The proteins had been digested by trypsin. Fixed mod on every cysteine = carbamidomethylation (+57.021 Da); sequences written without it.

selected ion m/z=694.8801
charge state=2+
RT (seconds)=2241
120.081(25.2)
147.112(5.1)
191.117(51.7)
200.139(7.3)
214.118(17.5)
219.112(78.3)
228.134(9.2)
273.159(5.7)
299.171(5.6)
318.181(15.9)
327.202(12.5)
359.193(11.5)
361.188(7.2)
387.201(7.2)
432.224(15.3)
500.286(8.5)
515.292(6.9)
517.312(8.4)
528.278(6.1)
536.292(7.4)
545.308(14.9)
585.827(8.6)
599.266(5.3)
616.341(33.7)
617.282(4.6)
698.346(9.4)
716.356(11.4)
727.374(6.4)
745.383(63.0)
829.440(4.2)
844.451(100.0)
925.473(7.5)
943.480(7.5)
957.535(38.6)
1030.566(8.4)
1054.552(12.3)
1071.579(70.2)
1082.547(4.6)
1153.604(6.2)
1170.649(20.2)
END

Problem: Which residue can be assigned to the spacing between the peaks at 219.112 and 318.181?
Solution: gap=99.069; residue=valine (V); residue mass=99.068

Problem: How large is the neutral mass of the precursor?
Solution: Take the m/z, subtract 1.00728, multiply what remains by 2, and you get 1387.746 Da.

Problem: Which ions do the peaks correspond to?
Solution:
120.081 imm F
147.112 y1
191.117 a2
200.139 internal-NL-28
214.118 internal-VN
219.112 b2
228.134 internal-NL
318.181 b3
327.202 internal-VNL
359.193 y3
361.188 internal-FVN
387.201 internal-ETR
432.224 b4
515.292 y4
517.312 a5
528.278 b5-17
536.292 y9^2
545.308 b5
585.827 y10^2
616.341 y5
727.374 y6-18
745.383 y6
844.451 y7
957.535 y8
1030.566 b9
1054.552 y9-17
1071.579 y9
1170.649 y10

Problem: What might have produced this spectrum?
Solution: AFVNLVETRPDK (high)

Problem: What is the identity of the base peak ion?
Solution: m/z 844.451 = y7; the last 7 residues (VETRPDK), charge 1+.

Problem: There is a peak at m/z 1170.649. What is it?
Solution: m/z: 1170.649 | Ion: y10 | Description: the last 10 residues (VNLVETRPDK), charge 1+

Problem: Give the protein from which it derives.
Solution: Importin N-terminal domain-containing protein (SMACR_02551, A0A8S8ZGY0), residues 251 to 262.

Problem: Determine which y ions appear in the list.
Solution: y1, y3, y4, y5, y6, y7, y8, y9 and y10.